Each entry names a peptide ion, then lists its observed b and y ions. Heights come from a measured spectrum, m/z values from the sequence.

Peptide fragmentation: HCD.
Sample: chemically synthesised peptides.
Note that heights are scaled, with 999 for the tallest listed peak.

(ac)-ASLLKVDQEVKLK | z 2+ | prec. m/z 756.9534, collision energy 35
```text
• 147.1128,190 <y1>
• 201.0870,270 <b2>
• 260.1969,330 <y2>
• 314.1711,999 <b3>
• 388.2918,280 <y3>
• 427.2551,280 <b4>
• 487.3603,150 <y4>
• 543.8295,140 <y9++>
• 555.3501,20 <b5>
• 600.3715,60 <y10++>
• 616.4028,50 <y5>
• 654.4185,200 <b6>
• 656.9136,20 <y11++>
• 683.9006,120 <b12++>
• 700.4296,40 <y12++>
• 744.4614,120 <y6>
• 769.4454,100 <b7>
• 859.4883,230 <y7>
• 897.5040,40 <b8>
• 958.5568,400 <y8>
• 1026.5466,90 <b9>
• 1086.6517,390 <y9>
• 1125.6150,70 <b10>
• 1199.7358,150 <y10>
• 1253.7100,40 <b11>
• 1312.8198,10 <y11>
• 1366.7941,10 <b12>
```

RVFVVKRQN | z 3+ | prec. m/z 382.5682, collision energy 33
```text
• 256.1768,180 <b2>
• 273.1613,90 <y4++>
• 403.2452,909 <b3>
• 417.2205,909 <y3>
• 445.7640,30 <y7++>
• 502.3136,899 <b4>
• 545.3154,999 <y4>
• 601.3820,250 <b5>
• 644.3839,310 <y5>
• 729.4770,40 <b6>
• 743.4523,30 <y6>
```

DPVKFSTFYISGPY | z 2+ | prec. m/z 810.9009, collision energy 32
```text
• 182.0812,100 <y1>
• 213.0870,60 <b2>
• 279.1339,999 <y2>
• 312.1554,120 <b3>
• 336.1554,220 <y3>
• 423.1874,100 <y4>
• 440.2504,20 <b4>
• 536.2715,40 <y5>
• 587.3188,40 <b5>
• 674.3508,30 <b6>
• 775.3985,20 <b7>
• 922.4669,70 <b8>
• 1085.5303,70 <b9>
• 1198.6143,50 <b10>
• 1285.6464,20 <b11>
• 1309.6464,10 <y11>
• 1342.6677,40 <b12>
```